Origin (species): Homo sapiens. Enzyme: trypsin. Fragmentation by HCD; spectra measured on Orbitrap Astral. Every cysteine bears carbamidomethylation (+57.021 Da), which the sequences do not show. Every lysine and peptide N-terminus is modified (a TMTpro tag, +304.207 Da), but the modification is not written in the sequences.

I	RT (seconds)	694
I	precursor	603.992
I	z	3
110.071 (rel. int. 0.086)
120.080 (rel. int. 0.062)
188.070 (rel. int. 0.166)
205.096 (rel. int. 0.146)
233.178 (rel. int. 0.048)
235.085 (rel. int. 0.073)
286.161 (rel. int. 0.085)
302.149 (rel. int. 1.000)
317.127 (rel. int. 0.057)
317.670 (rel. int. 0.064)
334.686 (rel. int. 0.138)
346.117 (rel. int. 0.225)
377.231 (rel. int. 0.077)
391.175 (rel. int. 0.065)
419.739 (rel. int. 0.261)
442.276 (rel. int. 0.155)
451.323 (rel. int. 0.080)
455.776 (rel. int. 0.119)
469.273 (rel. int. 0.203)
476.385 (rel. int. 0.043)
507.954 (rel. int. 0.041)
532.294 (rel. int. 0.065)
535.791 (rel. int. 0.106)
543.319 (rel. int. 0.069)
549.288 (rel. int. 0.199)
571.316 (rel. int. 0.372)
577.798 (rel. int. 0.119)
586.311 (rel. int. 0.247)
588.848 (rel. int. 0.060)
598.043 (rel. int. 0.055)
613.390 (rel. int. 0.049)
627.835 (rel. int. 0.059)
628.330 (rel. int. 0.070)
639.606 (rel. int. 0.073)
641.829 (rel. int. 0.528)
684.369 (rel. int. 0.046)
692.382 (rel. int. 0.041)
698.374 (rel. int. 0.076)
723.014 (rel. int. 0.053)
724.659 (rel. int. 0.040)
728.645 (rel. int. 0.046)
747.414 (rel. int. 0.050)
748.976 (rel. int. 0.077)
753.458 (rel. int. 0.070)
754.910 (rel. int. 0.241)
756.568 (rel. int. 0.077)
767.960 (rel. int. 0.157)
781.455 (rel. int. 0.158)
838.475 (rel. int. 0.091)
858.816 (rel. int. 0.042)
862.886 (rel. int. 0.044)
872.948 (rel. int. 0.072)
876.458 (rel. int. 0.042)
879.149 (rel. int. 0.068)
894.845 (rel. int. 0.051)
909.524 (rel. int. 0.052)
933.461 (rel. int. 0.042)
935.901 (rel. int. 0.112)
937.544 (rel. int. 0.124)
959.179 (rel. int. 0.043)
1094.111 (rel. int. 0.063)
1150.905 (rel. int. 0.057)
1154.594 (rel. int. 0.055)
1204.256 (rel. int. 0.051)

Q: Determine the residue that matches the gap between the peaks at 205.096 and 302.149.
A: The gap equals 97.053 and corresponds to proline (P), which has a residue mass of 97.053.

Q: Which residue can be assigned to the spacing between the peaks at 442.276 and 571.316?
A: The spacing comes out at 129.040. That corresponds to glutamate (E), residue mass 129.043.

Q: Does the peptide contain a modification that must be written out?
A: No.

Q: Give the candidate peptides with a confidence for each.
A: HEPIGVCGQIIPW
Confidence in the match: firm

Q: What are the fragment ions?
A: 205.096 y1, 302.149 y2, 442.276 b1, 571.316 b2, 286.161 b2^2, 334.686 b3^2, 781.455 b4, 838.475 b5, 419.739 b5^2, 937.544 b6, 469.273 b6^2, 549.288 b7^2, 1154.594 b8, 577.798 b8^2, 641.829 b9^2, 698.374 b10^2, 754.910 b11^2, 543.319 a2, 753.458 a4, 317.127 int(GVC), 346.117 int(CGQ), 110.071 imm H

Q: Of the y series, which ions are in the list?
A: y1 and y2.